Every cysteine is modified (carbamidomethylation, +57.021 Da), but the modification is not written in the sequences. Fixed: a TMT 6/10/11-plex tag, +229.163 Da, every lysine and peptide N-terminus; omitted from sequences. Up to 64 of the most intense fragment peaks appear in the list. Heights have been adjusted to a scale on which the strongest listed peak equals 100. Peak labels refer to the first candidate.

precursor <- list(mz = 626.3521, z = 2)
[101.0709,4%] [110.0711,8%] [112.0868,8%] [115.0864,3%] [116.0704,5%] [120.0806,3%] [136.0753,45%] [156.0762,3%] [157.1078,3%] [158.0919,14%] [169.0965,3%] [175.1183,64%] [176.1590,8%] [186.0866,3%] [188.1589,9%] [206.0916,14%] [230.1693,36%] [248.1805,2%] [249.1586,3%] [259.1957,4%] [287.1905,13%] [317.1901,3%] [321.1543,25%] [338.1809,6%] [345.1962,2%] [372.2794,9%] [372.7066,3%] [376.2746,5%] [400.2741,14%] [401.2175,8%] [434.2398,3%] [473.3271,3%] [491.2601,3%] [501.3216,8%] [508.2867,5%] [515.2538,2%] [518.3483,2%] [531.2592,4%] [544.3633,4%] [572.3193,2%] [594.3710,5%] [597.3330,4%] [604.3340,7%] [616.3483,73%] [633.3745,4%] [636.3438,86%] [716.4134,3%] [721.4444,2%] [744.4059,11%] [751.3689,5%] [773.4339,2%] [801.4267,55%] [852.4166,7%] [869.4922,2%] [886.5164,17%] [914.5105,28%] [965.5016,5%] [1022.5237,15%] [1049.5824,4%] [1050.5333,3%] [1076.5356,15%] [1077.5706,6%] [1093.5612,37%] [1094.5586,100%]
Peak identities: y1 +R = 175.1183, y2 +Y = 338.1809, y4 +GL = 508.2867, y5 +Q = 636.3438, y6 +D = 751.3689, y7 +T = 852.4166, y8 +L = 965.5016, b1 +G = 287.1905, b2 +L = 400.2741, b3 +T = 501.3216, b4 +D = 616.3483, b5 +Q = 744.4059, b6 +G = 801.4267, b7 +L = 914.5105, b8 +Y = 1077.5706, y1-18 = 157.1078, y1-17 = 158.0919, y2-17 = 321.1543, y3-17 = 434.2398, y4-17 = 491.2601, a1 = 259.1957, a2 = 372.2794, a3 = 473.3271, a5 = 716.4134, a6 = 773.4339, a7 = 886.5164, a8 = 1049.5824, internal-QG = 186.0866, imm(Q) = 101.0709, imm(R-17) = 112.0868, imm(Y) = 136.0753, whole tag = 230.1693
Possible identities:
1. GLTDQGLYR: 0.90
Mods: only the fixed ones; Monoisotopic mass: 1250.6822 Da; Precursor error: +6.0 ppm; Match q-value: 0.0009; Organism: Nematostella vectensis; Residues whose order the peaks leave open: none

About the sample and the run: Sample species: Nematostella vectensis. The enzyme used for digestion was trypsin. Acquisition was done on Q Exactive.